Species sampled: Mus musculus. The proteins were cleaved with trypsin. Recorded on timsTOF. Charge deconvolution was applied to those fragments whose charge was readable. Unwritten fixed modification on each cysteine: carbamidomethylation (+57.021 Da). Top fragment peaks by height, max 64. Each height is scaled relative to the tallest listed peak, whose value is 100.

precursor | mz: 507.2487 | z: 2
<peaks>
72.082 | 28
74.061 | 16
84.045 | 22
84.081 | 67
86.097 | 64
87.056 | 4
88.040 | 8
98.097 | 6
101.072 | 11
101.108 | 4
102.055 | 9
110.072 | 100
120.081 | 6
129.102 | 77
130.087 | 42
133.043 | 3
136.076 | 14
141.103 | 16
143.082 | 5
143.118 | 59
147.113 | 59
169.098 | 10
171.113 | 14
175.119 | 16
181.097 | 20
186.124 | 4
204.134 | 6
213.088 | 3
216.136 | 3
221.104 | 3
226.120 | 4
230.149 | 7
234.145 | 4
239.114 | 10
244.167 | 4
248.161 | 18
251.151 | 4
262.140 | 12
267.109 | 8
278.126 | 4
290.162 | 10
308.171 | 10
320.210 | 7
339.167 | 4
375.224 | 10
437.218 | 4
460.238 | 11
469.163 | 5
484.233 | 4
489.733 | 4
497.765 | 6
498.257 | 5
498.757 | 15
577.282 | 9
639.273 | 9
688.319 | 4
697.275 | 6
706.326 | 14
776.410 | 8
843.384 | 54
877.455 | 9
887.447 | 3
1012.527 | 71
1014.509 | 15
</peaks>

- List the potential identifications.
  GLHESDLDK - 0.99

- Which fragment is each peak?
  147.113 y1, 262.140 y2, 375.224 y3, 577.282 y5, 706.326 y6, 843.384 y7, 171.113 b2, 308.171 b3, 437.218 b4, 639.273 b6, 129.102 y1-H2O, 130.087 y1-NH3, 688.319 y6-H2O, 290.162 b3-H2O, 143.118 a2, 239.114 internal HE-CO, 251.151 internal LH, 267.109 internal HE, 84.045 E-H2O immonium, 84.081 K-NH3 immonium, 86.097 L/I immonium, 88.040 D immonium, 101.108 K immonium, 102.055 E immonium, 110.072 H immonium

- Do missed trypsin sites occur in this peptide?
  Count: 0.